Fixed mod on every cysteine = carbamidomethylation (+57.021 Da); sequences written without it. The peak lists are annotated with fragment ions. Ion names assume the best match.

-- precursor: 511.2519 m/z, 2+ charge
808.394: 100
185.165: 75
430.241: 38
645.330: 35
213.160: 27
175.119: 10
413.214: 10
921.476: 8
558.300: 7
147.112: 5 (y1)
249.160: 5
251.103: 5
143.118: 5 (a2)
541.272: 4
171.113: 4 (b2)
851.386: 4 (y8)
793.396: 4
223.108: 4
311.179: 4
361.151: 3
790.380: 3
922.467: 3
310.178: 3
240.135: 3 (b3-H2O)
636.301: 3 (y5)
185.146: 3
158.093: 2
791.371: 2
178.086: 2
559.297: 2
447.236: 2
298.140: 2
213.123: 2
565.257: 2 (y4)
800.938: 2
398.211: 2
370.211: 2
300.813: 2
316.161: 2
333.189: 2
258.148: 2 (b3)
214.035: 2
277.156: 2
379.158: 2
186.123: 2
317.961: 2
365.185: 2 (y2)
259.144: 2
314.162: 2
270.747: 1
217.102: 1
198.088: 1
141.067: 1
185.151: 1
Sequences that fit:
  VASGAAAEW[Dioxidation]K (0.30)
Precursor neutral mass: 1020.489 Da

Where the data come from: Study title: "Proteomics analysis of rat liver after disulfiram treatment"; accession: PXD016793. The sample was prepared from Rattus norvegicus. Enzyme: trypsin. MS instrument: Q Exactive | fragmentation: HCD.